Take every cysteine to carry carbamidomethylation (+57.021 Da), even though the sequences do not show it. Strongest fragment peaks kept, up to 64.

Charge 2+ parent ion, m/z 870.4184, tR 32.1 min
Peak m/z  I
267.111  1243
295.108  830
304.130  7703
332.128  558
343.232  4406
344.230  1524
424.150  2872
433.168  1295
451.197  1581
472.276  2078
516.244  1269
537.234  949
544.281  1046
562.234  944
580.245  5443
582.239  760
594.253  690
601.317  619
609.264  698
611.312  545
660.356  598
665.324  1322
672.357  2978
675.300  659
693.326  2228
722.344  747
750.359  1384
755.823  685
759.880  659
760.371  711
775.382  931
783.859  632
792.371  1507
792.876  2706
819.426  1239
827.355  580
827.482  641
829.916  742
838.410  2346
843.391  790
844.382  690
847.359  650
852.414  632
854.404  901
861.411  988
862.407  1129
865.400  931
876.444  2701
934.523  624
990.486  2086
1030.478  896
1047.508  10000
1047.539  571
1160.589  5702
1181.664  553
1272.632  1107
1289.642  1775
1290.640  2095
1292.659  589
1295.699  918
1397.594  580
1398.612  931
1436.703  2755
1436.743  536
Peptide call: GVM(+15.99)FELGNGFAEEPVK, 99%
Modifications: oxidation on M3 | Calculated monoisotopic mass: 1738.8236 Da | Error: -0.8 ppm | Cleavages seen: 12 of 15 | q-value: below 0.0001 | Source protein: CD177 antigen (Cd177, Q8R2S8) | Position in protein: 594-609 | Protein's organism: Mus musculus | Order not shown by the fragments: G1-V2, P14-K16
Fragment ions: 295.11: int(M(+15.99)F), 304.13: b3, 343.23: y3, 424.15: int(M(+15.99)FE), 451.20: b4, 472.28: y4, 516.24: b5-CH4SO, 537.23: int(M(+15.99)FEL), 562.23: b5-H2O, 580.25: b5, 601.32: y5, 672.36: y6, 693.33: b6, 760.37: y14-CH4SO++, 783.86: y14-NH3++, 792.37: y14++, 792.88: y14++ isotope, 819.43: y7, 847.36: b8-NH3, 861.41: p-H2O++, 876.44: y8, 990.49: y9, 1030.48: y10-NH3, 1047.51: y10, 1160.59: y11, 1289.64: y12, 1290.64: y12 isotope, 1397.59: b13, 1436.70: y13

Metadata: The sample was obtained from Mus musculus. The study asks how macrophage metabolism and proteome are reprogrammed in two mouse models of beta-globin disorders: Berkeley sickle cell mice (Berk-ss) and beta-thalassemia mice (Hbbth3/+). Both are compared with background C57BL6/J mice. Spleen macrophages, liver macrophages and peripheral blood mononuclear cells were profiled by metabolomics and proteomics. Experimental condition: material: spleen macrophages; health: beta-thalassemia; genotype: Hbbth3/+ (heterozygous beta1/beta2 globin deletion). Peptides were produced with trypsin as the protease. MS/MS acquired on timsTOF Pro 2.